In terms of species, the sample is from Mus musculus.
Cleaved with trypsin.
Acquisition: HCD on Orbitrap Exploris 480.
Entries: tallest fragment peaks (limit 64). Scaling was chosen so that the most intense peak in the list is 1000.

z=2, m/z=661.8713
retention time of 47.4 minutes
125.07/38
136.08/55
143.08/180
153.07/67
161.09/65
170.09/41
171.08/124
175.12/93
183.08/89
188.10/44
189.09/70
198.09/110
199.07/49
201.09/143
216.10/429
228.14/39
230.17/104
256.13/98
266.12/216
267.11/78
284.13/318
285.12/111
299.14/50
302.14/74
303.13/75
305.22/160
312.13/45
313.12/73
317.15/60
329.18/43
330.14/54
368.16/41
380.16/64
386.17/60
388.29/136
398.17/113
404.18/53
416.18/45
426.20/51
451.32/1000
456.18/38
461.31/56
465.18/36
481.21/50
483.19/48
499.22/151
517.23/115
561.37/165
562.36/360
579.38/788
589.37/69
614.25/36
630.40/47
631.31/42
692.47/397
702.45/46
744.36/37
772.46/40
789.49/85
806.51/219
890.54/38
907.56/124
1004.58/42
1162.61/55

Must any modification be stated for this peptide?
Yes, this peptide has acetylation on the N-terminus and a TMTpro tag on K9.

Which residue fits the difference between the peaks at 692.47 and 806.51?
The interval measures 114.04 and matches asparagine (N), residue mass 114.04.

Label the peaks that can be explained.
451.32 -> y1, 579.38 -> y2, 216.10 -> internal TN, 692.47 -> y3, 562.36 -> y2-17, 284.13 -> b3-18, 806.51 -> y4, 561.37 -> y2-18, 305.22 -> intact tag, 499.22 -> b5-18, 201.09 -> b2, 171.08 -> internal ST-18, 907.56 -> y5, 517.23 -> b5, 398.17 -> b4-18, 285.12 -> internal STN-18, 198.09 -> internal TN-18, 183.08 -> b2-18, 789.49 -> y4-17, 303.13 -> internal STN, 302.14 -> b3, 189.09 -> internal ST, 161.09 -> internal ST-28, 317.15 -> internal TNT, 330.14 -> internal NTN, 404.18 -> internal STNT, 299.14 -> internal TNT-18, 416.18 -> b4, 312.13 -> internal NTN-18, 188.10 -> internal TN-28, 329.18 -> internal TNL, 1004.58 -> y6-17, 228.14 -> internal NL, 890.54 -> y5-17, 744.36 -> b7, 614.25 -> b6-17

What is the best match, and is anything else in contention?
(+42.01)-ASTNTNLQK(+304.21)
How sure: 99%

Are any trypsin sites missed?
There are none.

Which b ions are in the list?
b2, b3, b4, b5 and b7.